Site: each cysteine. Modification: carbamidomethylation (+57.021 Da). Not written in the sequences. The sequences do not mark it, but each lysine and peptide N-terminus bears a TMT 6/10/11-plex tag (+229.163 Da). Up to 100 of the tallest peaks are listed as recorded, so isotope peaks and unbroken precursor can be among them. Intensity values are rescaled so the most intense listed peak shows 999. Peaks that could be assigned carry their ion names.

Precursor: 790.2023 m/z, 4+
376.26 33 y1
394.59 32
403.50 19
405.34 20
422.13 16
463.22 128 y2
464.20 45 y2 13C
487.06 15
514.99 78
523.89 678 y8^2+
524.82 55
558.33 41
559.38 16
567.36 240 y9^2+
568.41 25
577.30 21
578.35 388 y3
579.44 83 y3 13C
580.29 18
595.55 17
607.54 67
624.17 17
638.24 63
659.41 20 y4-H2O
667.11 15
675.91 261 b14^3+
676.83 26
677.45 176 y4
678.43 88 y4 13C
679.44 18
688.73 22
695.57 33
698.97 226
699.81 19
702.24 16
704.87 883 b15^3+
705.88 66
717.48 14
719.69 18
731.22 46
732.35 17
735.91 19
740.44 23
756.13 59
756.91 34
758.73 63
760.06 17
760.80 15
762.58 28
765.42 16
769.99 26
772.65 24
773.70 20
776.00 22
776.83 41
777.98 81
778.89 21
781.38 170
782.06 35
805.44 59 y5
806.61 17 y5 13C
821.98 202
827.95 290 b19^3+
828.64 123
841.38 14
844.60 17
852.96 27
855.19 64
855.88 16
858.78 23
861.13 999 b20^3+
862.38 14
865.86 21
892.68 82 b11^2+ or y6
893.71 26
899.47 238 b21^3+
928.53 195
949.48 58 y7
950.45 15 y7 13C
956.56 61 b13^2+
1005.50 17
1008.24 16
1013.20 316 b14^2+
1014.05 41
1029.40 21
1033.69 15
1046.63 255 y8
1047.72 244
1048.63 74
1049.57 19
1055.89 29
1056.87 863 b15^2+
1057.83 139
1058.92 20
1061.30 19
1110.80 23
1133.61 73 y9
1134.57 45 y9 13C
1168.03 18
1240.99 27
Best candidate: KKPGDASSLPDAGLSPGSQVDSK
Match probability: 0.99
Alternative assignments: nothing close
Chemical formula: C126[13C]16H237N31[15N]4O44
Theoretical neutral mass: 3156.7802 Da
Backbone bonds with an ion: 9 of 22
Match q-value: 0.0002
Species: Homo sapiens

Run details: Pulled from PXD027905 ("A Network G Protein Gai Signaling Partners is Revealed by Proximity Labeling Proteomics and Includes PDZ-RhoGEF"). The sample originates from Homo sapiens. Digestion enzyme: trypsin. MS/MS on Orbitrap Fusion, fragmentation by CID. Fragment tolerance: 0.5 m/z.